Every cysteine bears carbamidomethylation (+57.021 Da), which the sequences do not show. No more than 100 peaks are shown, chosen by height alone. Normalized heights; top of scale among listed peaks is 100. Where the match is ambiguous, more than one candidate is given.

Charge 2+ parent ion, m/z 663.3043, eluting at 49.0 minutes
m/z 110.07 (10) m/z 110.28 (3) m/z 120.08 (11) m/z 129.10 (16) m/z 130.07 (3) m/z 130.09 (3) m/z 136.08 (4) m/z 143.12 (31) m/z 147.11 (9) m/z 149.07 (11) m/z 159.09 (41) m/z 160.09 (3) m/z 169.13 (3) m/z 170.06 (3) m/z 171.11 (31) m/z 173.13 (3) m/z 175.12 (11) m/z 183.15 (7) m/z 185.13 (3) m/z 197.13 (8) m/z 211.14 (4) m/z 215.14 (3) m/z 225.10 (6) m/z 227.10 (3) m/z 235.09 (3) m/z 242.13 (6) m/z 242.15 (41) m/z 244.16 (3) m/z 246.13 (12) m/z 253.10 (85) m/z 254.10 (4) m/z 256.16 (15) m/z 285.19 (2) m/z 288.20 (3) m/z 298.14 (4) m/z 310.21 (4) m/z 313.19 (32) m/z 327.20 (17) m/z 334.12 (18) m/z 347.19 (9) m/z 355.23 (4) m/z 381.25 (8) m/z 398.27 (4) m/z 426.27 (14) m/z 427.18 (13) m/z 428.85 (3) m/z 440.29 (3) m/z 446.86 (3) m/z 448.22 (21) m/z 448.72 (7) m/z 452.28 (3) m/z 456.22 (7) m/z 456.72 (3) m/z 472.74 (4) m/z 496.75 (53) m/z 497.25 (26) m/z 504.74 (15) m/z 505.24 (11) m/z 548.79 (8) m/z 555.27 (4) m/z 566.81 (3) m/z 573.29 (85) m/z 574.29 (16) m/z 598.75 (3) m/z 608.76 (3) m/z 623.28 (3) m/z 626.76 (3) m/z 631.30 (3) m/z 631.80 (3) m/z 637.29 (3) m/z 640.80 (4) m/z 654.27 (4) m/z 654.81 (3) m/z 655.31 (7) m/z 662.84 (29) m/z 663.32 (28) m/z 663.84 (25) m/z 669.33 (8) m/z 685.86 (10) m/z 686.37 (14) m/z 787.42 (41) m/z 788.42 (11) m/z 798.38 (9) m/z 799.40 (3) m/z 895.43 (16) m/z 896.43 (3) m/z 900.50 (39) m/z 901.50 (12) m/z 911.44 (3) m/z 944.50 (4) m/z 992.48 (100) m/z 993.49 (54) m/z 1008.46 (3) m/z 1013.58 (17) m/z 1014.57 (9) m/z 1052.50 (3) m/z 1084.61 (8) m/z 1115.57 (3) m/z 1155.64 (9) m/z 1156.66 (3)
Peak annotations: y1 (175.12), y5 (669.33), y6 (798.38), y7 (895.43), y7^2 (448.22), y8 (992.48), y8^2 (496.75), b2 (334.12), internal PPESIM (655.31), imm. Y (136.08), imm. W (159.09), imm. W M+1 (160.09), y7^2 M+1 (448.72), y8^2 M+1 (497.25), y7 M+1 (896.43), y8 M+1 (993.49)
Sequence: WM[Oxidation]PPESIMYR 95%
Modified residues: oxidation on M2
Molecular formula: C60H88N14O16S2
Monoisotopic mass: 1324.5944 Da
Explained intensity: 29%
Backbone bonds with an ion: 5 of 9
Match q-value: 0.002
Order taken from the database: W1-M2, S6-Y9
Another precursor seems to contribute: AVAALLTIPEAEK, 2+, precursor 663.39. Ions: y1 (147.11), b2 (171.11), b3 (242.15), b4 (313.19), y3 (347.19), b5 (426.27), y5 (573.29), y6 (686.37), y7 (787.42), y8 (900.50)

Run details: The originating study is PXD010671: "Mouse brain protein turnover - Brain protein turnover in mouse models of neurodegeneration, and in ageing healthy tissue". This sample is of Mus musculus origin. Sample conditions: medium: heavy lysine (13C6-lysine) diet. Protease: trypsin. Spectra were acquired by HCD fragmentation; the instrument was Q Exactive.